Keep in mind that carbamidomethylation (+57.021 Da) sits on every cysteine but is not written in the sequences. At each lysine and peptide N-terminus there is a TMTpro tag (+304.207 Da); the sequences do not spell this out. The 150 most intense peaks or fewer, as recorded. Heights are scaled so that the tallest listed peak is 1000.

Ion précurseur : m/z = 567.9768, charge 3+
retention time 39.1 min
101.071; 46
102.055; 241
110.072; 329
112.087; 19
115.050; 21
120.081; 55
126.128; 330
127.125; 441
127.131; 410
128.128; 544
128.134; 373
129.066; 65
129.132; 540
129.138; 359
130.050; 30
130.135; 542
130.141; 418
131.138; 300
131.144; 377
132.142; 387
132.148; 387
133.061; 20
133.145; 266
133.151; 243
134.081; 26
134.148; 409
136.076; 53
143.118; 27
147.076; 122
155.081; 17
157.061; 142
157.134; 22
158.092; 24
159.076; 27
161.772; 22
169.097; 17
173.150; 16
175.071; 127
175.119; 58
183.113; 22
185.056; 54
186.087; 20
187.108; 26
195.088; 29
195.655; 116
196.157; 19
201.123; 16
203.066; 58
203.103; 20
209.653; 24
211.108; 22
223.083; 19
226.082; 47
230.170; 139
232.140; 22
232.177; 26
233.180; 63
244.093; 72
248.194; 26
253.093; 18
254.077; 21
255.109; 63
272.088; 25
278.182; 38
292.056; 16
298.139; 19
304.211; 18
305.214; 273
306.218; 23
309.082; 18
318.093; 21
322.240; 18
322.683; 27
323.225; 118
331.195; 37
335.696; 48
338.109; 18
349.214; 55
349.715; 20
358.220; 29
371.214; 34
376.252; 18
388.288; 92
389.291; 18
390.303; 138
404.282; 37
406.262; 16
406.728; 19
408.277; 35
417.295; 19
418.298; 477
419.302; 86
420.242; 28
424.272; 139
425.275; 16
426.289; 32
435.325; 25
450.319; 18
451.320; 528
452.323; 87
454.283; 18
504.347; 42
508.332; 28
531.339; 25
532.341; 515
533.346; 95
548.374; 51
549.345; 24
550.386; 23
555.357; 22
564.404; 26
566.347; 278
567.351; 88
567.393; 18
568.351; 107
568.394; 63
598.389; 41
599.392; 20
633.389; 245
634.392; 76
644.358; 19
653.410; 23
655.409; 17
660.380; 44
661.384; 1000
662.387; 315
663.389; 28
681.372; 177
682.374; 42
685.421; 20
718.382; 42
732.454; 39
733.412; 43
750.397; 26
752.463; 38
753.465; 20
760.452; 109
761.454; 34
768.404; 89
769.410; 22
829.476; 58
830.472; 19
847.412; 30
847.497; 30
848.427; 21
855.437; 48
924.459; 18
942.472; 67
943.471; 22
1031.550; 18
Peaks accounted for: 102.055 is imm E; 126.128 is reporter; 127.125 is reporter; 127.131 is reporter; 128.128 is reporter; 128.134 is reporter; 129.132 is reporter; 129.138 is reporter; 130.135 is reporter; 130.141 is reporter; 131.138 is reporter; 131.144 is reporter; 132.142 is reporter; 132.148 is reporter; 133.145 is reporter; 133.151 is reporter; 134.148 is reporter; 147.076 is int. SS-28; 157.061 is int. SS-18; 169.097 is int. VS-18; 175.071 is int. SS; 185.056 is int. SD-18; 187.108 is int. VS; 203.066 is int. SD; 226.082 is int. NE-18; 244.093 is int. NE; 305.214 is intact tag; 306.218 is intact tag iso1; 318.093 is int. SDD; 390.303 is a1; 418.298 is b1; 419.302 is b1 iso1; 451.320 is y1; 452.323 is y1 iso1; 504.347 is a2; 532.341 is b2; 533.346 is b2 iso1; 566.347 is y2; 567.351 is y2 iso1; 633.389 is a3; 634.392 is a3 iso1; 644.358 is b3-17; 661.384 is b3; 662.387 is b3 iso1; 663.389 is b3 iso2; 681.372 is y3; 682.374 is y3 iso1; 732.454 is a4; 750.397 is y4-18; 760.452 is b4; 761.454 is b4 iso1; 768.404 is y4; 769.410 is y4 iso1; 829.476 is b5-18; 830.472 is b5-18 iso1; 855.437 is y5; 924.459 is y6-18; 942.472 is y6; 943.471 is y6 iso1
Plausible peptides:
  INEVSSSDDK, probability 99%
Modifications: only the fixed ones; Molecular formula: C59[13C]14H122N14[15N]4O27; Theoretical neutral mass: 1700.9078 Da; Mass error: +0.5 ppm; Explained intensity: 78%; Bonds covered: 9 of 9; Protein match: Ornithine decarboxylase (ODC1, P11926); Protein positions: 28-37; Observed mass: 1700.909 Da

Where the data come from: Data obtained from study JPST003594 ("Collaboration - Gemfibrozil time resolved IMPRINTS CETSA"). Sample from Homo sapiens. The sample: strain: PC3; fraction: 5. Proteolysis: trypsin. Recorded with HCD fragmentation (instrument: Q Exactive).